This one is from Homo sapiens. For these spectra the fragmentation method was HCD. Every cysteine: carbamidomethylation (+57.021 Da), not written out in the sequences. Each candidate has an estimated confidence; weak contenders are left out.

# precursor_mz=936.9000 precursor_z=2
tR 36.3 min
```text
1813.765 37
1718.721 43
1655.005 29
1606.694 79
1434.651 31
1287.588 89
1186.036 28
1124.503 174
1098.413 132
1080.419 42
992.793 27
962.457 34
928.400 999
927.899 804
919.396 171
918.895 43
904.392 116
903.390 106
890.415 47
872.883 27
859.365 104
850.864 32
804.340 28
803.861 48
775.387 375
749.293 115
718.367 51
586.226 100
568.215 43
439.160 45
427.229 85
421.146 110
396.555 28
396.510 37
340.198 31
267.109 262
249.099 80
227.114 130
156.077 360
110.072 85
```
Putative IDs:
#1 EHGDFYSFDGPGHSLAH (90%)
Mass error: -0.5 ppm; Matched intensity: 85%; Cleavages seen: 11 of 16; Precursor neutral mass: 1871.785 Da; Order not fixed by the main ion series: E1-H2, G3-D4, S7-F8, P11-H13
Ion assignments: 156.077 (y1+) | 227.114 (y2+) | 340.198 (y3+) | 427.229 (y4+) | 718.367 (y7+) | 775.387 (y8+) | 890.415 (y9+) | 1124.503 (y11+) | 1287.588 (y12+) | 1434.651 (y13+) | 1606.694 (y15+) | 803.861 (y15++) | 267.109 (b2+) | 439.160 (b4+) | 586.226 (b5+) | 749.293 (b6+) | 1098.413 (b9+) | 859.365 (b16++) | 249.099 (b2-H2O+) | 421.146 (b4-H2O+) | 568.215 (b5-H2O+) | 1080.419 (b9-H2O+) | 927.899 (precursor-H2O++) | 928.400 (precursor-NH3++) | 110.072 (imm(H))